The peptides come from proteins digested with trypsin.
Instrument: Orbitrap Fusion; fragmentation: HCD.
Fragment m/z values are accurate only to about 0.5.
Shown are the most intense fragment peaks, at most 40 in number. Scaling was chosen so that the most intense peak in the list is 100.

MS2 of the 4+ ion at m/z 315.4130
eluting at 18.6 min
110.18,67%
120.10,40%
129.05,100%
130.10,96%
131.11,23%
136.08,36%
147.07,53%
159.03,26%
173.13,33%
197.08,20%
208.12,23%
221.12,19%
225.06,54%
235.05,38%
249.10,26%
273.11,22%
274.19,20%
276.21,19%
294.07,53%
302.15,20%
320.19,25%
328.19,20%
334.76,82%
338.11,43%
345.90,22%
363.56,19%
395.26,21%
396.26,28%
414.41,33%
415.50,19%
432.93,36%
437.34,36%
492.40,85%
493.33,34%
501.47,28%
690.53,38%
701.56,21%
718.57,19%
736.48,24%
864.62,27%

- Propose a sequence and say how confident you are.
  VASHYDRPWK
Confidence: firm

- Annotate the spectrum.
  110.18 imm. H | 129.05 y1-H2O | 136.08 imm. Y | 147.07 y1 | 159.03 imm. W | 328.19 b6-H2O²⁺ | 334.76 y7³⁺ | 363.56 y8³⁺ | 395.26 b4 | 432.93 y6²⁺ | 501.47 y7²⁺ | 701.56 y5 | 864.62 y6

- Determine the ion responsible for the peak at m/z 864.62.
  m/z 864.62 is due to y6, that is, the last 6 residues (YDRPWK), charge 1+.

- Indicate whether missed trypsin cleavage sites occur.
  None.